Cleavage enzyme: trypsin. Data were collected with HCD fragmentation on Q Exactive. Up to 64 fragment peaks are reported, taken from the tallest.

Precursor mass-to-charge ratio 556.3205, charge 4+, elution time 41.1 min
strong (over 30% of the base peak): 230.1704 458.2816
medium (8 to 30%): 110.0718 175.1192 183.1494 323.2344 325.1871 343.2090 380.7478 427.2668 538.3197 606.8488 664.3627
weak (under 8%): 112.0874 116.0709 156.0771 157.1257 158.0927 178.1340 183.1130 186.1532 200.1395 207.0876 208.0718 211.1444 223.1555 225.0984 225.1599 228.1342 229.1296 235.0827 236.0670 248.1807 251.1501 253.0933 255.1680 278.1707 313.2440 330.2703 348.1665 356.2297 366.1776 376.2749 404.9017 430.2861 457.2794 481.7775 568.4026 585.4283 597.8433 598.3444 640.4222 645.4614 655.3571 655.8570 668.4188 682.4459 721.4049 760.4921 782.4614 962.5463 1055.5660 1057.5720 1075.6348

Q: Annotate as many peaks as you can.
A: 175.1192 is y1, 645.4614 is y3, 323.2344 is y3++, 760.4921 is y4, 380.7478 is y4++, 962.5463 is y6, 481.7775 is y6++, 1075.6348 is y7, 538.3197 is y7++, 606.8488 is y8++, 404.9017 is y8+++, 664.3627 is y9++, 458.2816 is b1, 278.1707 is b2++, 668.4188 is b3, 782.4614 is b4, 158.0927 is y1-NH3, 597.8433 is y8-H2O++, 655.3571 is y9-H2O++, 430.2861 is a1, 640.4222 is a3, 183.1494 is internal-PL-CO, 200.1395 is internal-LN-CO, 211.1444 is internal-PL, 223.1555 is internal-HL-CO, 225.0984 is internal-DH-CO, 228.1342 is internal-LN, 251.1501 is internal-HL, 253.0933 is internal-DH, 325.1871 is internal-PLN, 366.1776 is internal-IDH, 110.0718 is imm. H, 112.0874 is imm. R-NH3, 230.1704 is whole tag, 598.3444 is y8-H2O++ iso1, 655.8570 is y9-H2O++ iso1

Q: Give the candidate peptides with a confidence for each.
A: (tmt)-K(succ)PLNIDHLSDDK(tmt)LR [90%]

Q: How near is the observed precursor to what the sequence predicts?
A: That is an error of +2.5 ppm, since the calculated m/z is 556.3191.

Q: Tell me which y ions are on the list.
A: y1, y3, y4, y6, y7, y8 and y9.

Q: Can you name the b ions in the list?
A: b1, b2, b3 and b4.